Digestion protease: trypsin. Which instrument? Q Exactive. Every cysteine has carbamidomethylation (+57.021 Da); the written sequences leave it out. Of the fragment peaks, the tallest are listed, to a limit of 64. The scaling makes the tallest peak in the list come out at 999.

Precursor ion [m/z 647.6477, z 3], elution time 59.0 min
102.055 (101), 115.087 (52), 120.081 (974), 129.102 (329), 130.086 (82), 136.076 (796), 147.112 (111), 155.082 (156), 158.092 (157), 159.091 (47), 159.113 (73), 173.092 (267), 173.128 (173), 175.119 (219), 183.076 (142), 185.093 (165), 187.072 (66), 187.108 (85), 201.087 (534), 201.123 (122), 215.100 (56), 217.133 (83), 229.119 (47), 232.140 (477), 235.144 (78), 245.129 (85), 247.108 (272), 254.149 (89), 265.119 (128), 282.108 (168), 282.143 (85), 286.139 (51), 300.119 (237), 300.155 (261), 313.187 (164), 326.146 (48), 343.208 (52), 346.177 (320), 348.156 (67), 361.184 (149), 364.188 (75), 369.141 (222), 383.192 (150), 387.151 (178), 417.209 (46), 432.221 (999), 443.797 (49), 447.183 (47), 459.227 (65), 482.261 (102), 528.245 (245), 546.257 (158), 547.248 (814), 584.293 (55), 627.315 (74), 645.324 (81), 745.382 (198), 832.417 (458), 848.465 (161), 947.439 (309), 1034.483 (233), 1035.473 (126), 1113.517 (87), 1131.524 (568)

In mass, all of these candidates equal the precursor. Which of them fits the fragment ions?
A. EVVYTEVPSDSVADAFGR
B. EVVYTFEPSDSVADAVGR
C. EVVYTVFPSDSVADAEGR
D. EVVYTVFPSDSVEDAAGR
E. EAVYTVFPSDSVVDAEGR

Selected: E, EAVYTVFPSDSVVDAEGR. Compare the matched b and y ions: 3 for A, 3 for B, 6 for C, 4 for D and 12 for E.

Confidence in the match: near certain
Peak identities:
102.055	a1+
120.081	immonium F
136.076	immonium Y
158.092	y1-NH3+
159.113	int(SV-CO)
173.092	a2+
173.128	int(TV-CO)
175.119	y1+
183.076	b2-H2O+
185.093	int(PS)
187.072	int(DA)
187.108	int(SV)
201.087	b2+
201.123	int(TV)
217.133	int(FP-CO)
232.140	y2+
245.129	int(FP)
265.119	y5-H2O++
282.108	int(PSD-H2O)
282.143	b3-H2O+
286.139	int(VDA)
300.119	int(PSD)
300.155	b3+
361.184	y3+
364.188	y7-H2O++
387.151	int(PSDS)
432.221	y4+
546.257	b5-H2O+
547.248	y5+
645.324	b6-H2O+
745.382	y7+
832.417	y8+
947.439	y9+
1034.483	y10+
1113.517	y11-H2O+
1131.524	y11+